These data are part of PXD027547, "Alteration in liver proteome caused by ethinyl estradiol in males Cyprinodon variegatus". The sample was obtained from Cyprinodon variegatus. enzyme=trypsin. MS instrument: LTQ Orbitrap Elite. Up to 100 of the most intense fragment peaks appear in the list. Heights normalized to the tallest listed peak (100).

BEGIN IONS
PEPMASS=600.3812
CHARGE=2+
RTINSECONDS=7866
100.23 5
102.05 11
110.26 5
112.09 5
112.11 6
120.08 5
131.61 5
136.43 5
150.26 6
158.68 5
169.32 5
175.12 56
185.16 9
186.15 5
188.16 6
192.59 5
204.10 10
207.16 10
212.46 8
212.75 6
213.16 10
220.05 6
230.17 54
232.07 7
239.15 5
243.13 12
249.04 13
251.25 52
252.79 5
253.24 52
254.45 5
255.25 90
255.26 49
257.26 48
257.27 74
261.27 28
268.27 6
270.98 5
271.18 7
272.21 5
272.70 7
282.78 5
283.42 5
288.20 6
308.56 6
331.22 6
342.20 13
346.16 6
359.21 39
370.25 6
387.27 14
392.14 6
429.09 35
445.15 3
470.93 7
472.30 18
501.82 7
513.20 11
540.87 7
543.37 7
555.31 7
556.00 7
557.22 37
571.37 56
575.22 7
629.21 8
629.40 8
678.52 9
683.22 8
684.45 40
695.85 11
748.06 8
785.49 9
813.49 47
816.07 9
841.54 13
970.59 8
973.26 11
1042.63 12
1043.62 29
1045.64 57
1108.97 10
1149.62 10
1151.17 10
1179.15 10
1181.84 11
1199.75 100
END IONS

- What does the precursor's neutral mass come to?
  The neutral mass is 1198.748 Da, from (m/z − 1.00728) × 2.

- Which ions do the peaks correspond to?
  175.12 y(1) +R | 288.20 y(2) +I | 387.27 y(3) +V | 629.40 y(5) +LE | 841.54 y(7) +LV | 359.21 b(1) +[+229.1629]-E | 472.30 b(2) +L | 571.37 b(3) +V | 684.45 b(4) +L | 813.49 b(5) +E | 271.18 y(2)-17 | 370.25 y(3)-17 | 331.22 a(1) | 543.37 a(3) | 785.49 a(5) | 1199.75 precursor | 342.20 internal VLE | 102.05 imm. E | 112.09 imm. R-17 | 230.17 tag ion

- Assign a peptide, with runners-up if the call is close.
  [+229.1629]-ELVLEVIR
Probability correct: 99%
Could also be: nothing close

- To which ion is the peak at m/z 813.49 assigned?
  Assignment for m/z 813.49: b(5), i.e. the first 5 residues (ELVLE), charge 1+.

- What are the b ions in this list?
  b1, b2, b3, b4 and b5.

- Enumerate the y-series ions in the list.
  y1, y2, y3, y5 and y7.

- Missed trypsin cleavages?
  Zero missed sites.